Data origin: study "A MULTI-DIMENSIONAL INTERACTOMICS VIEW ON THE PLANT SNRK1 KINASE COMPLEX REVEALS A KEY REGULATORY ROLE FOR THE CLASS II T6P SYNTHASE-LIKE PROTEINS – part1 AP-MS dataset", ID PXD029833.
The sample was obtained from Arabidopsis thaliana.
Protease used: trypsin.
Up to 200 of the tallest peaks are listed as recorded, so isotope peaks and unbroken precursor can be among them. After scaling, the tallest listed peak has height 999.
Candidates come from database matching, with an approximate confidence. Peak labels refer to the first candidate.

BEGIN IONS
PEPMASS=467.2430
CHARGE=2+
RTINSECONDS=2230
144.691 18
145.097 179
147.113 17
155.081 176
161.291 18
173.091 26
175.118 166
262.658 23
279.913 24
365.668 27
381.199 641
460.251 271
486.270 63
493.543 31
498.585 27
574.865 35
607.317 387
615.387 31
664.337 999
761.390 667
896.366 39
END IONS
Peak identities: 175.12 -> y1 +R, 460.25 -> y4 +GLD, 607.32 -> y5 +F, 664.34 -> y6 +G, 761.39 -> y7 +P, 381.20 -> y7^2, 173.09 -> b2 +TA, 155.08 -> b2-H2O, 145.10 -> a2
Match: TAPGFGLDR
Certainty: 99%
Formula: C41H64N12O13; Precursor error: -0.1 ppm; Matched intensity: 91%; Bond coverage: 5 of 8; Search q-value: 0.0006; Order taken from the database: T1-A2, G6-D8